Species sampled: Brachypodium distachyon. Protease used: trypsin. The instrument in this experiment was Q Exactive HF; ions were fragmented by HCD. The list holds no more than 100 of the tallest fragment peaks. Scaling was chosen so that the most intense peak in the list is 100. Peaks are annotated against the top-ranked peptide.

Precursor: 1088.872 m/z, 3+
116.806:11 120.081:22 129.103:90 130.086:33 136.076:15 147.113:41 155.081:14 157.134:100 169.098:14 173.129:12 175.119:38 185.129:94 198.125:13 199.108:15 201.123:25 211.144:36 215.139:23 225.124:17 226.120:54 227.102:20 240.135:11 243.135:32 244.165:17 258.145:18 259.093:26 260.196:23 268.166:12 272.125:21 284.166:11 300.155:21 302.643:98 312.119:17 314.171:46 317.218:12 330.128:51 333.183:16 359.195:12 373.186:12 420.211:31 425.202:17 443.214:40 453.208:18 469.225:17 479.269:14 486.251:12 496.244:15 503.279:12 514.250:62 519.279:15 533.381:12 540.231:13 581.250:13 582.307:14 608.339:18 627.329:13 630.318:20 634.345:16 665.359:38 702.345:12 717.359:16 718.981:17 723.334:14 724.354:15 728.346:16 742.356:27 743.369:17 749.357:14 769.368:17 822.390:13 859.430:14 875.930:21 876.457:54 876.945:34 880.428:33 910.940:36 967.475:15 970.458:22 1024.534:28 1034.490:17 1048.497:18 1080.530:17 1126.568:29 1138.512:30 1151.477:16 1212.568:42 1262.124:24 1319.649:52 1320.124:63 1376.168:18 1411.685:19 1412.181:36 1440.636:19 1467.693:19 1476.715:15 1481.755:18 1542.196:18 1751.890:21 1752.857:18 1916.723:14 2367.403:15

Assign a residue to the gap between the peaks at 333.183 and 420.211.
The interval measures 87.028 and matches serine (S), residue mass 87.032.

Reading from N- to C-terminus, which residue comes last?
Lysine, written K.

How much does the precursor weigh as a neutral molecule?
The value is 3263.594 Da, the product of (m/z − 1.00728) and 3.

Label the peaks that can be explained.
ion	m/z
y1 +K	147.113
y3 +GE	333.183
y4 +S	420.211
y5 +V	519.279
y7 +SY	769.368
y10 +LML	1126.568
y13 +PED	1467.693
y15 +KR	1751.890
y15++	876.457
y21++	1212.568
y22++ +V	1262.124
y23++ +D	1319.649
y24++ +L	1376.168
y25++ +A	1411.685
b2 +AL	185.129
b3 +E	314.171
b4 +E	443.214
b5 +A	514.250
b6 +L	627.329
b7 +D	742.356
b9 +VE	970.458
y1-H2O	129.103
y1-NH3	130.086
y2-H2O	258.145
b4-H2O	425.202
b5-H2O	496.244
b7-H2O	724.354
a2	157.134
internal ALD	300.155
internal EEA-H2O	312.119
internal EEA	330.128
imm(Y)	136.076
y25++ iso1	1412.181

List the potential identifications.
ALEEALDVEDLEADKRPEDLMLSYVSGEK - 99%

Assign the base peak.
m/z 157.134 is identified as a2, representing the first 2 residues (AL), charge 1+, minus CO.

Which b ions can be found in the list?
b2, b3, b4, b5, b6, b7 and b9.

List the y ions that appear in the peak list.
y1, y3, y4, y5, y7, y10, y13, y15, y21, y22, y23, y24 and y25.

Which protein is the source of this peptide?
Eukaryotic translation initiation factor 3 subunit A (LOC100837986, I1HBH6), residues 109 to 137.